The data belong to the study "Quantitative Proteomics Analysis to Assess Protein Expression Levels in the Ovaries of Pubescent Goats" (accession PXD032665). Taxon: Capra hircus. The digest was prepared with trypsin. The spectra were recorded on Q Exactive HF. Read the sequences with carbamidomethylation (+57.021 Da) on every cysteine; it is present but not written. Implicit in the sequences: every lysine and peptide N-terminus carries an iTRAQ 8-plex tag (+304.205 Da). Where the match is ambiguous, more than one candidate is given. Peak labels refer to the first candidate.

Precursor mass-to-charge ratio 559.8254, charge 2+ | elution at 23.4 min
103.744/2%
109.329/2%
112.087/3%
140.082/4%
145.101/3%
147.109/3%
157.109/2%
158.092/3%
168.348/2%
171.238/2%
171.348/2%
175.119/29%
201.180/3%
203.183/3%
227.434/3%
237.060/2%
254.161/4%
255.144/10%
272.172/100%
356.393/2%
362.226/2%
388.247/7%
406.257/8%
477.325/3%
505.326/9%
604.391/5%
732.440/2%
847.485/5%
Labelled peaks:
| m/z | ion |
|---|---|
| 175.119 | y1 +R |
| 272.172 | y2 +P |
| 406.257 | b1 +T |
| 505.326 | b2 +V |
| 604.391 | b3 +V |
| 847.485 | b5 +QD |
| 157.109 | y1-H2O |
| 158.092 | y1-NH3 |
| 254.161 | y2-H2O |
| 255.144 | y2-NH3 |
| 477.325 | a2 |
| 112.087 | imm R-NH3 |
First choice: TVVQDPR [very likely]
Modified residues: only the fixed ones | Calculated monoisotopic mass: 1117.6398 Da | Mass error: -3.2 ppm | Cleavages seen: 5 of 6 | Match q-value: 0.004